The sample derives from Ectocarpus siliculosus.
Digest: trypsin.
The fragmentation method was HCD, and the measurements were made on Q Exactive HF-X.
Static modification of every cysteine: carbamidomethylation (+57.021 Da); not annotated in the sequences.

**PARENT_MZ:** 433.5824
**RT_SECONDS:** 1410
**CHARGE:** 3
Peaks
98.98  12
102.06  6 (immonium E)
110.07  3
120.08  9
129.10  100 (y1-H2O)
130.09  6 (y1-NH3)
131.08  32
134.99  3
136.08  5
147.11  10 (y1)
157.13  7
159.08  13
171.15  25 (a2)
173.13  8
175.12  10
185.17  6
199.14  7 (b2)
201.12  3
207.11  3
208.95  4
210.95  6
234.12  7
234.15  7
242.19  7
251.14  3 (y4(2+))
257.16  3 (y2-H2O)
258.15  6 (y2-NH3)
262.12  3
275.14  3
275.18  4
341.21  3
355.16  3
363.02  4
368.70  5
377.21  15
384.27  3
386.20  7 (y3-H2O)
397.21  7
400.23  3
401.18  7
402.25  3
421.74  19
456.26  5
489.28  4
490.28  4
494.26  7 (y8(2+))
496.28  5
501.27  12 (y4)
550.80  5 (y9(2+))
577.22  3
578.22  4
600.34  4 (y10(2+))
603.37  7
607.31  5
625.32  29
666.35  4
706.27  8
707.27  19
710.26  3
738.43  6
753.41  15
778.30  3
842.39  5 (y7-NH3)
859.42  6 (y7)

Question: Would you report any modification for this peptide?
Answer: None to report.

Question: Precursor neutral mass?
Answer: 1297.725 Da. Working: subtract the proton mass 1.00728 from the m/z, then multiply by 3.

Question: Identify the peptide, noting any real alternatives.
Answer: VVIKQETPEQK
ID confidence: 99%

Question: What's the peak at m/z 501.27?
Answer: m/z 501.27: y4, the last 4 residues (PEQK), charge 1+.

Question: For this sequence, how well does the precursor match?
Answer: m/z calculated: 433.5820. Resulting error: +0.9 ppm.

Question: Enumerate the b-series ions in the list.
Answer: b2.

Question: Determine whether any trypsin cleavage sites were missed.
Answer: 1 found, after K4.